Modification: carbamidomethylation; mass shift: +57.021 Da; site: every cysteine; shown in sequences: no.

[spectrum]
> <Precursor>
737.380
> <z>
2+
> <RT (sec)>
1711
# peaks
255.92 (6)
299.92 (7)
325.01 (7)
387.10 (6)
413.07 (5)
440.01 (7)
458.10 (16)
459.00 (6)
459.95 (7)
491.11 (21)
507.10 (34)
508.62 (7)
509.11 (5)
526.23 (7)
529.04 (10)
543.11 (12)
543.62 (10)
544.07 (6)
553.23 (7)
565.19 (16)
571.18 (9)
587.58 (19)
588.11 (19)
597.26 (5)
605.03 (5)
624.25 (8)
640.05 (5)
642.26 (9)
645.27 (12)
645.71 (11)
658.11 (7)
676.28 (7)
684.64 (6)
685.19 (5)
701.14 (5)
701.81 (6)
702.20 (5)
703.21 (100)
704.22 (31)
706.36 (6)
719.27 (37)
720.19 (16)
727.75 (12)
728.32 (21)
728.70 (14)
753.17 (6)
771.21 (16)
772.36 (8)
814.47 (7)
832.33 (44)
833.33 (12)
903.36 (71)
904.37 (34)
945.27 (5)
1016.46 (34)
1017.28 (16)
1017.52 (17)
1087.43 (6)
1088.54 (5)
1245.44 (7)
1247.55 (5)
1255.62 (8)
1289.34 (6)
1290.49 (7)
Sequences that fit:
- ALDSALAEPDSTKR, probability 0.99
Bonds covered: 9 of 13 | Measured neutral mass: 1472.745 Da | Residues the ladder does not order: P9-D10, S11-R14
Peak identities: {"b3": 299.92, "b5-H2O": 440.01, "b5": 458.10, "b5 M+1": 459.00, "y4": 491.11, "y9^2": 508.62, "a6": 543.11, "b6-H2O": 553.23, "b6": 571.18, "y11^2": 587.58, "b7-H2O": 624.25, "b7": 642.26, "y12^2": 645.27, "y6-H2O": 685.19, "y13^2": 701.81, "y6": 703.21, "y6 M+1": 704.22, "precursor-H2O^2": 728.32, "b8-H2O": 753.17, "b8": 771.21, "b8 M+1": 772.36, "y7": 832.33, "y7 M+1": 833.33, "y8": 903.36, "y8 M+1": 904.37, "y9": 1016.46, "y9 M+1": 1017.28, "y10": 1087.43, "y10 M+1": 1088.54}

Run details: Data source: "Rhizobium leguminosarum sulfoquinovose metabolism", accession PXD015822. Sample from Rhizobium cf. leguminosarum. Sample conditions: material: whole cell lysate; treatment: sulfoquinovose. Protein cleavage by trypsin. Recorded with CID fragmentation (instrument: LTQ Orbitrap Elite). The fragment scans are low resolution (about ±0.5 m/z).